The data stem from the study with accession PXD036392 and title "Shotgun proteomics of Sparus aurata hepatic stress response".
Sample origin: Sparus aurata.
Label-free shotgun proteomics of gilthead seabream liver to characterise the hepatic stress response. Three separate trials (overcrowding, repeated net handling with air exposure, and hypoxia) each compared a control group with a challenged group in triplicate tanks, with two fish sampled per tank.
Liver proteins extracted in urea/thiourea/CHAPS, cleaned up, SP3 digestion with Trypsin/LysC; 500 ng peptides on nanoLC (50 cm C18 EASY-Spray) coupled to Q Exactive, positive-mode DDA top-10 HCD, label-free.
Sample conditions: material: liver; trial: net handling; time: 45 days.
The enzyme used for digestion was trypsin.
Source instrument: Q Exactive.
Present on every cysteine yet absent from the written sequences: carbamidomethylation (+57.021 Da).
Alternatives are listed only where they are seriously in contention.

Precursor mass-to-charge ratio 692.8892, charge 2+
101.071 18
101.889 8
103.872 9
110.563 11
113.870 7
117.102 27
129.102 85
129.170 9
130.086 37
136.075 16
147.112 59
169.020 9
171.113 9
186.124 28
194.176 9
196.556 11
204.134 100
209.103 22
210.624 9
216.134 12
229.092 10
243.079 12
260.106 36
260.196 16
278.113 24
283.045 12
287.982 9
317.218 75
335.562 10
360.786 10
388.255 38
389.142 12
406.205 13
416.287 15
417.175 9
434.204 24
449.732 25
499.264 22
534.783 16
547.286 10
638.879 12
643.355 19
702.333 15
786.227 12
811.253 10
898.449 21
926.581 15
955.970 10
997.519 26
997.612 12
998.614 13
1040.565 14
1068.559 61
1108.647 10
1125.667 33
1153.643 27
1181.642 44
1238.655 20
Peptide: VCQASRPVVALGK - confident
Chemical formula: C59H105N19O17S | Calculated mass: 1383.7657 Da | Bond coverage: 10 of 12 | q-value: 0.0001 | Protein's organism: Sparus aurata | Observed mass: 1383.764 Da
Peak labels: imm(Q) (101.071), y1-H2O (129.102), y1-NH3 (130.086), y1 (147.112), internal VA (171.113), y2-H2O (186.124), y2 (204.134), b2 (260.106), y3 (317.218), y4 (388.255), b8 2+ (449.732), b9 2+ (499.264), b10 2+ (534.783), y12 2+ (643.355), b6 (702.333), b8 (898.449), y9 (926.581), b9 (997.519), y10 (997.612), y10 isotope (998.614), a10 (1040.565), b10 (1068.559), y11-NH3 (1108.647), y11 (1125.667), a11 (1153.643), b11 (1181.642), b12 (1238.655)